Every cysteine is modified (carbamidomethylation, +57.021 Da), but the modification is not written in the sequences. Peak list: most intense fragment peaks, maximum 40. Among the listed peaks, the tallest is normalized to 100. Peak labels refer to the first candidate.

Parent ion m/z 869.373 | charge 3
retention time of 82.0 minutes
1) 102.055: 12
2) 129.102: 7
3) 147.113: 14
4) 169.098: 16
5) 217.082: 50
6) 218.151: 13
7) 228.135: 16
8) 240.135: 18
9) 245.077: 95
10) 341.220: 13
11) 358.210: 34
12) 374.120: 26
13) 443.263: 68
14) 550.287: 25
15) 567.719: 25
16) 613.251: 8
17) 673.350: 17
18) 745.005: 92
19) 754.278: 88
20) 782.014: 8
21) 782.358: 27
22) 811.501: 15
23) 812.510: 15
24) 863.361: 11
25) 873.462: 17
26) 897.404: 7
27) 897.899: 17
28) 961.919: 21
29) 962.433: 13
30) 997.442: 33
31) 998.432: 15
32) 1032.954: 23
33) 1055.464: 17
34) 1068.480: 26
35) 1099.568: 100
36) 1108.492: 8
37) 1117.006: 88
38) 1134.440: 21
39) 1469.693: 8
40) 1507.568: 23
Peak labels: y1 +K 147.113, y2 +A 218.151, y4 +PQ 443.263, y6 +TE 673.350, y8 +TV 873.462, y10 +PE 1099.568, y10 2+ 550.287, y17 2+ 897.404, y18 2+ +E 961.919, y19 2+ +A 997.442, y20 2+ +A 1032.954, y21 2+ +A 1068.480, y22 2+ +P 1117.006, y22 3+ 745.005, b2 +DE 245.077, b3 +E 374.120, b6 +PAA 613.251, b15 1507.568, y1-H2O 129.102, y22-NH3 2+ 1108.492, a2 217.082, prec-H2O 3+ 863.361, int. PA 169.098, int. PAA 240.135, Imm-E 102.055
Potential peptides:
  DEEPAAAEATNPSADPETVTEPQAK and a calcium ion in place of two protons (+37.947 Da), position not fixed by the fragments | 90%
Protein match: NOP2 nucleolar protein (NOP2, A0A8V0ZNS4)
Protein positions: 668-692
Neutral mass: 2605.097 Da

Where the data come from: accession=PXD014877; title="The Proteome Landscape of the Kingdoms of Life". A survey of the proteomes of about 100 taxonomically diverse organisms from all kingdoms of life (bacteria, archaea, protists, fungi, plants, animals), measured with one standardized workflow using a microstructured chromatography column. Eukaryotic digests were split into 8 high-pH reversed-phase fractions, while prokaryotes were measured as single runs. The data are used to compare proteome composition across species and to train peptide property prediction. Recorded for this sample: organism: Gallus gallus; fraction: high-pH fraction 7. Proteolysis: trypsin. The measurements used Q Exactive as the mass spectrometer and HCD for fragmentation.